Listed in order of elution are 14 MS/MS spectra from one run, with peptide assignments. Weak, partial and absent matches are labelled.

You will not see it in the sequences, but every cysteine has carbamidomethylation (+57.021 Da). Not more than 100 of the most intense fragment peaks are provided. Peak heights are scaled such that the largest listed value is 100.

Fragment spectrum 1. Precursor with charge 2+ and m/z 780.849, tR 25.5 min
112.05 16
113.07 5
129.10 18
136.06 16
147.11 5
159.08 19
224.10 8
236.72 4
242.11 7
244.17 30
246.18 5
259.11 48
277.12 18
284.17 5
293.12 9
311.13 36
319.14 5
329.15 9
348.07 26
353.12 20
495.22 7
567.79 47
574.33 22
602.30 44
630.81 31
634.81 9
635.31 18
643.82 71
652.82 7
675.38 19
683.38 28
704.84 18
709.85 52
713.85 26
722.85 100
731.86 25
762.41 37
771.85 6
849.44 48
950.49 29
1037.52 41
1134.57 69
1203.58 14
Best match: ASTS(+79.97)PSTSSTSSRPK (prob. 98%)
Assigned peaks:
147.11	y1
244.17	y2
574.33	y5
675.38	y6
762.41	y7
849.44	y8
950.49	y9
1037.52	y10
1134.57	y11
567.79	y11^2
159.08	b2
129.10	y1-H2O
602.30	y12-H3PO4^2
652.82	y13-H3PO4^2
242.11	b3-H2O
329.15	b4-H3PO4
731.86	parent-H3PO4^2

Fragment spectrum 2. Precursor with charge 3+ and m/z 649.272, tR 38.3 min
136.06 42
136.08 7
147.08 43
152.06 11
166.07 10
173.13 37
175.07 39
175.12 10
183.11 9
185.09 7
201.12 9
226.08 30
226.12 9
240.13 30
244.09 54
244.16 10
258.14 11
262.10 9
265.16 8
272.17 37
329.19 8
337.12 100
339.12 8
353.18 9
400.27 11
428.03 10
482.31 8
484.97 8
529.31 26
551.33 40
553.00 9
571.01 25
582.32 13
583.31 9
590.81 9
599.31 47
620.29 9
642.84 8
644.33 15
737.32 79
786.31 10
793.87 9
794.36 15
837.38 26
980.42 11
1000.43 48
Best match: SSSISEEKGDS(+79.97)DDEKPR (prob. 99%)
Assigned peaks:
175.12	y1
272.17	y2
400.27	y3
529.31	y4
265.16	y4^2
644.33	y5
786.31	y13^2
175.07	b2
262.10	b3
1000.43	y9-H3PO4
737.32	y13-H3PO4^2
793.87	y14-H3PO4^2
837.38	y15-H3PO4^2
244.09	b3-H2O
147.08	a2
173.13	internal SI-CO
183.11	internal SI-H2O
201.12	internal SI
240.13	internal EK-H2O
258.14	internal EK

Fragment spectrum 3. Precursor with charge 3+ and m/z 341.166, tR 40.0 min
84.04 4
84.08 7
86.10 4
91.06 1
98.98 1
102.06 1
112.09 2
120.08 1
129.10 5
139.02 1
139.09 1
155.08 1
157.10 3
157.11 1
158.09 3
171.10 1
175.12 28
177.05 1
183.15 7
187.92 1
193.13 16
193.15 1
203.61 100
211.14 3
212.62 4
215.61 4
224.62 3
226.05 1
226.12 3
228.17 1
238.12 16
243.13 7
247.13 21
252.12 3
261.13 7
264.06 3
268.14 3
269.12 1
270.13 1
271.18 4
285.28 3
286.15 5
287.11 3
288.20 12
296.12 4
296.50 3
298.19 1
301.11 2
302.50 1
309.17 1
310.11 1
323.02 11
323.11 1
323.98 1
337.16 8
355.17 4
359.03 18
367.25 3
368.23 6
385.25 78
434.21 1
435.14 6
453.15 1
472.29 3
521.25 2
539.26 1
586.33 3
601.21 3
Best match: ERS(+79.97)PSPLR (prob. 98%)
Assigned peaks:
175.12	y1
288.20	y2
385.25	y3
193.13	y3^2
472.29	y4
286.15	b2
453.15	b3
157.11	y1-H2O
158.09	y1-NH3
271.18	y2-NH3
367.25	y3-H2O
368.23	y3-NH3
268.14	b2-H2O
269.12	b2-NH3
355.17	b3-H3PO4
435.14	b3-H2O
539.26	b5-H3PO4
270.13	b5-H3PO4^2
310.11	b5-H2O^2
102.06	a1
84.04	immonium E-H2O
86.10	immonium L/I
112.09	immonium R-NH3

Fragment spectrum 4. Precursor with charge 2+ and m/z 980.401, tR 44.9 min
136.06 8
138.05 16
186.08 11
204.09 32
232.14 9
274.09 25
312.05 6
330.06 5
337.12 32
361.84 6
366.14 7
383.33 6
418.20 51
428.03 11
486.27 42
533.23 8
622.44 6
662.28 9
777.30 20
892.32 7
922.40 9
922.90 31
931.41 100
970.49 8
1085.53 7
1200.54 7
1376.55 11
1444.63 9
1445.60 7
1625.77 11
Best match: RITDSS(+79.97)VQTDDEDGEGR (prob. 35%) or RITDSSVQT(+79.97)DDEDGEGR (prob. 30%) or RITDS(+79.97)SVQTDDEDGEGR (prob. 25%)
The doubt is over which residue is modified.
Assigned peaks (first sequence):
232.14	y2
418.20	y4
533.23	y5
662.28	y6
777.30	y7
892.32	y8
486.27	b4
1376.55	y13-H3PO4
970.49	b9-H3PO4
1085.53	b10-H3PO4
1200.54	b11-H3PO4
1444.63	b13-H3PO4
931.41	parent-H3PO4^2

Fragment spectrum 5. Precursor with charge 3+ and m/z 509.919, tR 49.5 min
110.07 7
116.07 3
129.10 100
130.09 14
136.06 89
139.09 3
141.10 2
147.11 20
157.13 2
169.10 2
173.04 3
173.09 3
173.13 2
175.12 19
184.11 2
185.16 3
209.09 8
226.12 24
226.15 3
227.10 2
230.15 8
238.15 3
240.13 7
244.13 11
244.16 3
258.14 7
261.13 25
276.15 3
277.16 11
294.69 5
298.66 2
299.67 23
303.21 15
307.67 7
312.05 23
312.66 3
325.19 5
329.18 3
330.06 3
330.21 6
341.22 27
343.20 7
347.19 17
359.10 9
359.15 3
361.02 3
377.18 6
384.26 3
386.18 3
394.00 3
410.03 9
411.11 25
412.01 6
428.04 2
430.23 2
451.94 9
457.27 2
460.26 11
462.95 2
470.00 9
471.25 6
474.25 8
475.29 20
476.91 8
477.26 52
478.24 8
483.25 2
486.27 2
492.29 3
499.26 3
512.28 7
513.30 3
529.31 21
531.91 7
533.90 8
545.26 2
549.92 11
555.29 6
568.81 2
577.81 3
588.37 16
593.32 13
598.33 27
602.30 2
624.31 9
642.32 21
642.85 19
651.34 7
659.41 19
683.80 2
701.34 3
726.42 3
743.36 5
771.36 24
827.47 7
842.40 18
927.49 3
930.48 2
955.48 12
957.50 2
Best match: VRTES(+79.97)SEALKAEK (prob. 65%) or VRTESS(+79.97)EALKAEK (prob. 35%)
The doubt is over which residue is modified.
Assigned peaks (first sequence):
147.11	y1
276.15	y2
347.19	y3
475.29	y4
238.15	y4^2
588.37	y5
294.69	y5^2
659.41	y6
330.21	y6^2
486.27	b4
129.10	y1-H2O
130.09	y1-NH3
258.14	y2-H2O
329.18	y3-H2O
457.27	y4-H2O
555.29	b5-H3PO4
642.32	b6-H3PO4
771.36	b7-H3PO4
386.18	b7-H3PO4^2
842.40	b8-H3PO4
955.48	b9-H3PO4
478.24	b9-H3PO4^2
577.81	b11-H3PO4^2
477.26	parent-H3PO4^3
384.26	internal ALKA

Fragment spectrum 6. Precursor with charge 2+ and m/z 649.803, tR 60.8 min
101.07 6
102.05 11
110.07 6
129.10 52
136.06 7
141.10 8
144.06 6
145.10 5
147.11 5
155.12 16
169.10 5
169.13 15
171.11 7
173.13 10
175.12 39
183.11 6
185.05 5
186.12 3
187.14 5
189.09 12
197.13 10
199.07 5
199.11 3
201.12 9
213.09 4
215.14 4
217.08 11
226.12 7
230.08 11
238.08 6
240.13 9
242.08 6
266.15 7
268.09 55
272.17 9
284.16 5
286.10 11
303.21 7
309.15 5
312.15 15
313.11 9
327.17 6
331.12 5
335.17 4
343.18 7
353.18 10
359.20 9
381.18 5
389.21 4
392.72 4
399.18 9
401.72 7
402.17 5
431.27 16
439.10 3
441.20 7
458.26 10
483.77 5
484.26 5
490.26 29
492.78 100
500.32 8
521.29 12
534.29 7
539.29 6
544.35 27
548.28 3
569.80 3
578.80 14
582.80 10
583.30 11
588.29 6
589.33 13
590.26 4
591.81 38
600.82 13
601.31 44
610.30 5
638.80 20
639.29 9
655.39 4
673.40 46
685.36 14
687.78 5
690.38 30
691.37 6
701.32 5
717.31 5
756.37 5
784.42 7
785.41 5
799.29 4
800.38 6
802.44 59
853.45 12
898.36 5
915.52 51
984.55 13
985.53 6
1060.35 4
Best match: DTS(+79.97)LEELQKR (prob. 99%)
Assigned peaks:
175.12	y1
303.21	y2
431.27	y3
544.35	y4
673.40	y5
802.44	y6
401.72	y6^2
915.52	y7
458.26	y7^2
217.08	b2
655.39	y5-H2O
784.42	y6-H2O
785.41	y6-NH3
392.72	y6-H2O^2
492.78	y8-H3PO4^2
199.07	b2-H2O
286.10	b3-H3PO4
399.18	b4-H3PO4
189.09	a2
600.82	parent-H3PO4^2
101.07	immonium Q
102.05	immonium E

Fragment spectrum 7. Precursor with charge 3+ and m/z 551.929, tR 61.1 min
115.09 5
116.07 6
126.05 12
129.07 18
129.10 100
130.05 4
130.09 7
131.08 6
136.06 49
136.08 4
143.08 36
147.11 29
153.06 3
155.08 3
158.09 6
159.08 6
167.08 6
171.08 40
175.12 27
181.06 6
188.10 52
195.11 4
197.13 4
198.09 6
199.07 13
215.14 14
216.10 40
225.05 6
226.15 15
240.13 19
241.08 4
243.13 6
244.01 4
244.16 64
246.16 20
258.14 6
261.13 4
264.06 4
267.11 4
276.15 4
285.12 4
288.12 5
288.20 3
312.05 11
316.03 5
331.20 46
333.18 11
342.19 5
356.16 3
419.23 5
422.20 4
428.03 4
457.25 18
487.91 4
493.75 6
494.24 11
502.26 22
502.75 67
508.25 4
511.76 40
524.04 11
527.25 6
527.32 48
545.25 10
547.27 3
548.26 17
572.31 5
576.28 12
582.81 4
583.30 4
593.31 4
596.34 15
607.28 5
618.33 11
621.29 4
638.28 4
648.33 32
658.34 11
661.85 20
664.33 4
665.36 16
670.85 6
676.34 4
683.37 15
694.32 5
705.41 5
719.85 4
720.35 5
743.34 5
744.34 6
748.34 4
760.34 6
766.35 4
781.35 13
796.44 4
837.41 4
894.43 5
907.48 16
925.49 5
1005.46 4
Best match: NTSAEKELSS(+79.97)PVSPK (prob. 98%)
Assigned peaks:
147.11	y1
244.16	y2
331.20	y3
527.32	y5
694.32	y6
781.35	y7
894.43	y8
576.28	y10^2
676.34	y12^2
719.85	y13^2
216.10	b2
760.34	b7
129.10	y1-H2O
130.09	y1-NH3
226.15	y2-H2O
596.34	y6-H3PO4
683.37	y7-H3PO4
342.19	y7-H3PO4^2
796.44	y8-H3PO4
925.49	y9-H3PO4
1005.46	y9-H2O
670.85	y13-H3PO4^2
198.09	b2-H2O
199.07	b2-NH3
285.12	b3-H2O
356.16	b4-H2O
188.10	a2
288.12	internal SAE
720.35	y13^2 isotope

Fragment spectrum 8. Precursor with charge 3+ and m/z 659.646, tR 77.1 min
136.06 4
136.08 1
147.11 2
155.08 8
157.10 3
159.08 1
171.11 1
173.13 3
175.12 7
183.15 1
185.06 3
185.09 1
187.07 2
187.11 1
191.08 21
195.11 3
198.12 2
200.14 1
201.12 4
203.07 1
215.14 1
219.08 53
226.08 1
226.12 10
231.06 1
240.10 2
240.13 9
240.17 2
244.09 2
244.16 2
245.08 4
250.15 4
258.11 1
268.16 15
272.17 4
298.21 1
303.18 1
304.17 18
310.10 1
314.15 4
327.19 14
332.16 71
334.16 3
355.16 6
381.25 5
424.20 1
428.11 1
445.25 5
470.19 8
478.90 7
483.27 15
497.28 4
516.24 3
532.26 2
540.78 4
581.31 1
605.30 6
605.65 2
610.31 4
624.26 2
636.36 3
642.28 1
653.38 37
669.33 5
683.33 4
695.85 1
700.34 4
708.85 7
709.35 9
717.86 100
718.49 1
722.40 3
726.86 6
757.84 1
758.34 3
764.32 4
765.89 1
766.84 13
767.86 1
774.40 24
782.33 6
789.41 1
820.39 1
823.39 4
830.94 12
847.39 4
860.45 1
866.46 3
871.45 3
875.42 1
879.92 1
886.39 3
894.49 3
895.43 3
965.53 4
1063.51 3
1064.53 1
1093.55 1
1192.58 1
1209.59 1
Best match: M(+15.99)ALLPQEDATAS(+79.97)PPRQR (prob. 95%)
Assigned peaks:
175.12	y1
303.18	y2
653.38	y5
327.19	y5^2
820.39	y6
1063.51	y9
532.26	y9^2
766.84	y13^2
823.39	y14^2
879.92	y15^2
219.08	b2
332.16	b3
445.25	b4
636.36	y5-NH3
722.40	y6-H3PO4
894.49	y8-H3PO4
965.53	y9-H3PO4
483.27	y9-H3PO4^2
540.78	y10-H3PO4^2
1209.59	y11-H3PO4
605.30	y11-H3PO4^2
669.33	y12-H3PO4^2
717.86	y13-H3PO4^2
757.84	y13-H2O^2
758.34	y13-NH3^2
774.40	y14-H3PO4^2
830.94	y15-H3PO4^2
866.46	y16-H3PO4^2
155.08	b2-CH4SO
268.16	b3-CH4SO
314.15	b3-H2O
381.25	b4-CH4SO
1093.55	b11-CH4SO
191.08	a2
304.17	a3
159.08	internal DA-CO
187.07	internal DA
195.11	internal PP
198.12	internal PQ-CO
226.12	internal PQ
240.10	internal QE-H2O
245.08	internal ED
258.11	internal QE
298.21	internal ALL
355.16	internal PQE
470.19	internal PQED

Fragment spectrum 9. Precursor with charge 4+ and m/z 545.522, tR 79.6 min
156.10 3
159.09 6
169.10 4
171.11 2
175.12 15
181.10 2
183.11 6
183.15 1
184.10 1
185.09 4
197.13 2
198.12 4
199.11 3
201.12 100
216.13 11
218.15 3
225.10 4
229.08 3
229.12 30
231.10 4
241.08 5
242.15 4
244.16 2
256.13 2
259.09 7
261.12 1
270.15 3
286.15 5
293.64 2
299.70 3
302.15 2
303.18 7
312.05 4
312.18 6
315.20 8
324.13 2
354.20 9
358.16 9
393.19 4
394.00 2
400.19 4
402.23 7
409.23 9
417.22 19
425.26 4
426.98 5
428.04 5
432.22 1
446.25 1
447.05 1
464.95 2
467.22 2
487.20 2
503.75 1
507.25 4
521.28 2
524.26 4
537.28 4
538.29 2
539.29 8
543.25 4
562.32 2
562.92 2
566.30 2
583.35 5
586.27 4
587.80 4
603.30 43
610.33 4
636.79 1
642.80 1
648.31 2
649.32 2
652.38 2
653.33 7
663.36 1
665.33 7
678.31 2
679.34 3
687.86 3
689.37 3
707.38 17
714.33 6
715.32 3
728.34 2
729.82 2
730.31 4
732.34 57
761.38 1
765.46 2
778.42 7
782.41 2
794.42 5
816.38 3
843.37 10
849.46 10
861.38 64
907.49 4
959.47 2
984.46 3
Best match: SKSQQQLHS(+79.97)PALSPAHSPAK (prob. 70%) or SKS(+79.97)QQQLHSPALSPAHSPAK (prob. 20%) or S(+79.97)KSQQQLHSPALSPAHSPAK (prob. 5%)
The doubt is over which residue is modified.
Assigned peaks (first sequence):
218.15	y2
315.20	y3
402.23	y4
539.29	y5
270.15	y5^2
610.33	y6
707.38	y7
354.20	y7^2
794.42	y8
907.49	y9
538.29	y11^2
216.13	b2
636.79	b11^2
201.12	y2-NH3
521.28	y5-H2O
689.37	y7-H2O
198.12	b2-H2O
199.11	b2-NH3
782.41	b7-H2O
503.75	b9-H3PO4^2
587.80	b11-H3PO4^2
687.86	b13-H3PO4^2
728.34	b13-NH3^2
256.13	internal SPA
393.19	internal SPAH

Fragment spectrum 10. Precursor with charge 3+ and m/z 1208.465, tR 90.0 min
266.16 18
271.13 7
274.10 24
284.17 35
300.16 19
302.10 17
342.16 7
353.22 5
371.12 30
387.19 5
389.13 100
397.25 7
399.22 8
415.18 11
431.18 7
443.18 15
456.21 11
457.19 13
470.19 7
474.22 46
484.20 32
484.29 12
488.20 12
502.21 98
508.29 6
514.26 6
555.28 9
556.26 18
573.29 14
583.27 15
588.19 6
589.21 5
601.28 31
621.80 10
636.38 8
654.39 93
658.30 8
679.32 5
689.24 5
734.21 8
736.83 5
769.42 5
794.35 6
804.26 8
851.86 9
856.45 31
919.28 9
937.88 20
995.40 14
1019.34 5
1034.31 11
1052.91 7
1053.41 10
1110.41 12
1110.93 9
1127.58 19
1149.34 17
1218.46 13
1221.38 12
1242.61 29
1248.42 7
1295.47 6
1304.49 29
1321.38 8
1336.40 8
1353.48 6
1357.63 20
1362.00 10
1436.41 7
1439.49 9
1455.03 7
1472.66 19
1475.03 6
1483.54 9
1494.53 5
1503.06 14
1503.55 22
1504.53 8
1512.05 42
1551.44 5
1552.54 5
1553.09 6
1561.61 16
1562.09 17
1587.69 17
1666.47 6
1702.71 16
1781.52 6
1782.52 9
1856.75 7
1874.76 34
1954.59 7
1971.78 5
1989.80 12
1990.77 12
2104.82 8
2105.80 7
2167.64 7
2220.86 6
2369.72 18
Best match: SDADLVGGGEDGDTDDDDGDDDDDDRDSDGLSIHK (prob. 99%)
Assigned peaks:
284.17	y2
397.25	y3
484.29	y4
654.39	y6
769.42	y7
856.45	y8
1127.58	y10
1242.61	y11
621.80	y11^2
1357.63	y12
679.32	y12^2
1472.66	y13
736.83	y13^2
1587.69	y14
794.35	y14^2
1702.71	y15
851.86	y15^2
1874.76	y17
937.88	y17^2
1989.80	y18
995.40	y18^2
2104.82	y19
1052.91	y19^2
1110.41	y20^2
1218.46	y22^2
1304.49	y24^2
1362.00	y25^2
1455.03	y27^2
1483.54	y28^2
1512.05	y29^2
274.10	b3
389.13	b4
502.21	b5
601.28	b6
658.30	b7
266.16	y2-H2O
636.38	y6-H2O
1856.75	y17-H2O
1971.78	y18-H2O
1295.47	y24-H2O^2
1353.48	y25-NH3^2
1475.03	y28-NH3^2
1503.55	y29-NH3^2
1553.09	y30-NH3^2
371.12	b4-H2O
484.20	b5-H2O
583.27	b6-H2O
474.22	a5
573.29	a6
300.16	internal ADL
302.10	internal DAD
399.22	internal ADLV
415.18	internal DADL
1053.41	y19^2 isotope

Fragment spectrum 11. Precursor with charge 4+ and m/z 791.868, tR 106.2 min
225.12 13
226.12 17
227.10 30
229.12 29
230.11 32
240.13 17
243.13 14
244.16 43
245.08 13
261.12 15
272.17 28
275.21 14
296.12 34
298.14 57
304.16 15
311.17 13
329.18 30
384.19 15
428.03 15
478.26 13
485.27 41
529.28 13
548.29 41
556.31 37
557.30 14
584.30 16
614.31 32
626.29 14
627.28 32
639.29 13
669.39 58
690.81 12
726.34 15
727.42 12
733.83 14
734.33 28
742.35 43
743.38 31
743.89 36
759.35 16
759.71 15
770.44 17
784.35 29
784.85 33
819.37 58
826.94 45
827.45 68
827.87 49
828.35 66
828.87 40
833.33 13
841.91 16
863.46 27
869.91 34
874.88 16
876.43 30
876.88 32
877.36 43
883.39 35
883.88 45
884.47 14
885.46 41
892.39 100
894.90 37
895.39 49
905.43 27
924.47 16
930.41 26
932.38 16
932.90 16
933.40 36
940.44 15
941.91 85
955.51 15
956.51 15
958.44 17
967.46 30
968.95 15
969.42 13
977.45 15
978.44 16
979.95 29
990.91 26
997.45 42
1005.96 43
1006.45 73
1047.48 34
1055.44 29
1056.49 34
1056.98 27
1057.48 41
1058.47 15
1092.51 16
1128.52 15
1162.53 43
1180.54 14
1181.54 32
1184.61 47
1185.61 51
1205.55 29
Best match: KAEGVALTNATGAVESTSQAGDRGS(+79.97)VSSYDR (prob. 90%) or KAEGVALTNATGAVESTS(+79.97)QAGDRGSVSSYDR (prob. 5%)
The doubt is over which residue is modified.
Assigned peaks (first sequence):
627.28	y5
726.34	y6
833.33	y15^2
876.88	y16^2
990.91	y18^2
329.18	b3
485.27	b5
556.31	b6
669.39	b7
770.44	b8
884.47	b9
955.51	b10
478.26	b10^2
557.30	b12^2
1184.61	b13
997.45	b30^3
1180.54	y11-H3PO4
626.29	y12-H3PO4^2
733.83	y14-H3PO4^2
784.35	y15-H3PO4^2
827.87	y16-H3PO4^2
892.39	y17-H3PO4^2
932.38	y17-H2O^2
977.45	y19-H3PO4^2
1005.96	y20-H3PO4^2
1056.49	y21-H3PO4^2
311.17	b3-H2O
548.29	b12-H2O^2
584.30	b13-NH3^2
230.11	internal ATG
784.85	y15-H3PO4^2 isotope
956.51	b10 isotope
1185.61	b13 isotope

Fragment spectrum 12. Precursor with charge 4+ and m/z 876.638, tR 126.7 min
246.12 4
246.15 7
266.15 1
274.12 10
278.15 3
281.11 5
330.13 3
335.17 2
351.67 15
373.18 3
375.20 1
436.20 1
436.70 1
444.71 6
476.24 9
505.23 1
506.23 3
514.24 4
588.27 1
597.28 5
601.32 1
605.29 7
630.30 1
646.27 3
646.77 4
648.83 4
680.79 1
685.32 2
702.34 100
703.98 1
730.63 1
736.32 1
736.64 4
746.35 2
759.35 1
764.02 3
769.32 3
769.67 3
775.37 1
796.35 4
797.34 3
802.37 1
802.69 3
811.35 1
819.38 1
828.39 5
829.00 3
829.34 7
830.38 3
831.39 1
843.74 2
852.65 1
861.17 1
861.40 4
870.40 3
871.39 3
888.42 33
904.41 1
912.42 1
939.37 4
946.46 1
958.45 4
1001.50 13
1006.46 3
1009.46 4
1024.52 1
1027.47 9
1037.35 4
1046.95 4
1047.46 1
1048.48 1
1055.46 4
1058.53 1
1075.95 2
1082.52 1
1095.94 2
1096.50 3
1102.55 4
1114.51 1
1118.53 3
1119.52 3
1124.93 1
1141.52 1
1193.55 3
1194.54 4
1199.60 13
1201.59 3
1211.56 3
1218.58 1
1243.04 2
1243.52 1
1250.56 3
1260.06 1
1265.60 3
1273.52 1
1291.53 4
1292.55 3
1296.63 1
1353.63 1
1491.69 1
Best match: ERSEKEAQS(+79.97)PS(+79.97)PPHPVSM(+15.99)GPPTLWPETEAR (prob. 65%) or ERSEKEAQS(+79.97)PSPPHPVS(+79.97)M(+15.99)GPPTLWPETEAR (prob. 30%)
The doubt is over which residue is modified.
Assigned peaks (first sequence):
246.15	y2
375.20	y3
476.24	y4
605.29	y5
702.34	y6
351.67	y6^2
888.42	y7
444.71	y7^2
1001.50	y8
1102.55	y9
1199.60	y10
1296.63	y11
648.83	y11^2
1141.52	y20^2
1273.52	y22^2
373.18	b3
759.35	b6
958.45	b8
736.64	b19^3
685.32	y6-NH3
870.40	y7-H2O
871.39	y7-NH3
436.20	y7-NH3^2
1027.47	b9-H3PO4
514.24	b9-H3PO4^2
1291.53	b11-H3PO4
646.27	b11-H3PO4^2
1055.46	b19-H3PO4^2
436.70	y7-NH3^2 isotope
646.77	b11-H3PO4^2 isotope

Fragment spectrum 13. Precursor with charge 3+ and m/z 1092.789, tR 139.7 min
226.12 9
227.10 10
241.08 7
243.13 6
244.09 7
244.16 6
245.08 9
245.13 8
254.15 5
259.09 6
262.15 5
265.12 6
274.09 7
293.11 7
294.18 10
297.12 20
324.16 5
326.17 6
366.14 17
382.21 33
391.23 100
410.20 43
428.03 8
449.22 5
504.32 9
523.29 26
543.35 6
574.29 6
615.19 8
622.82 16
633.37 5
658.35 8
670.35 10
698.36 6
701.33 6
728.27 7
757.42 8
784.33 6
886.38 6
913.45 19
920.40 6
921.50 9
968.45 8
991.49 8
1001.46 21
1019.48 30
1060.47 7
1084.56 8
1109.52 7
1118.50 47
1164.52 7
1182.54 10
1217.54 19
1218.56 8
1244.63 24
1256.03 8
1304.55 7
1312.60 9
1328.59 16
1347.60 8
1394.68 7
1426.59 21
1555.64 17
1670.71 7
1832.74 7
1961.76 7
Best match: ELDEGRYGVYEDENYEVGS(+79.97)DDEEIPFK (prob. 90%)
Assigned peaks:
294.18	y2
391.23	y3
504.32	y4
633.37	y5
243.13	b2
920.40	b8
1019.48	b9
1182.54	b10
1426.59	b12
1555.64	b13
1832.74	b15
1961.76	b16
1118.50	y10-H3PO4
1001.46	b9-H2O
1164.52	b10-H2O

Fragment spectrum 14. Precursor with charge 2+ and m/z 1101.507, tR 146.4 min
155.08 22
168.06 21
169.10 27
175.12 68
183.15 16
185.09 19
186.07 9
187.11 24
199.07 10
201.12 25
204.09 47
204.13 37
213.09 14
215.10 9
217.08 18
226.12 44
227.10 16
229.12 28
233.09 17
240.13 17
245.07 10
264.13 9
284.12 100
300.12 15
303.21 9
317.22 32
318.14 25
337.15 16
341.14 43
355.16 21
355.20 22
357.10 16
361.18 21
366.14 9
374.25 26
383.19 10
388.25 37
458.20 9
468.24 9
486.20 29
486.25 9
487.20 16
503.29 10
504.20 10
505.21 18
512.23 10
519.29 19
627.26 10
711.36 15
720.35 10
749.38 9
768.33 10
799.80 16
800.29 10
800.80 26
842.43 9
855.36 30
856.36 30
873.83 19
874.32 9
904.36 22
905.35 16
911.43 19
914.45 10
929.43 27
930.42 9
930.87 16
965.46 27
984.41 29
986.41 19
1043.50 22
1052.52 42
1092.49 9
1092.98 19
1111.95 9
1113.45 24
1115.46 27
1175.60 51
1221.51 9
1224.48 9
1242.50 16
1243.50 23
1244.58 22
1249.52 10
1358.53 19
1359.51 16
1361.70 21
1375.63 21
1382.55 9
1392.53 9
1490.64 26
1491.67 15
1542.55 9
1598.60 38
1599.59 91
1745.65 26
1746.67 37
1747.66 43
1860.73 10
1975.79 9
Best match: EVGSLKDMS(+79.97)PLSETEMALGK (prob. 90%)
Assigned peaks:
204.13	y2
317.22	y3
388.25	y4
519.29	y5
749.38	y7
965.46	y9
1175.60	y11
229.12	b2
486.25	b5
187.11	y2-NH3
1375.63	y13-H3PO4
355.16	b4-H2O
468.24	b5-H2O
711.36	b7-H2O
929.43	b9-H3PO4
201.12	a2
1052.52	parent-H3PO4^2
1092.49	parent-H2O^2
1092.98	parent-NH3^2

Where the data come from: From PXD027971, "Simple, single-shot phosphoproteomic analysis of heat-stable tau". Species in the dataset: Macaca mulatta and Rattus norvegicus. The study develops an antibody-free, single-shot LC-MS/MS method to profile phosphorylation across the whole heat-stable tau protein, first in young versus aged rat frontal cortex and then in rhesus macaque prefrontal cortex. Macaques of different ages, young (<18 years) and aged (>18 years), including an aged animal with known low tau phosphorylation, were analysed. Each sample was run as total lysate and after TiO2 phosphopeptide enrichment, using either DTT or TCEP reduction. Conditions of this sample: material: dorsolateral prefrontal cortex; time: 15.5 years of age; age group: young; extract: heat-stable fraction, TiO2 phosphopeptide enrichment. Digestion enzyme: trypsin. Instrument of acquisition: Q Exactive.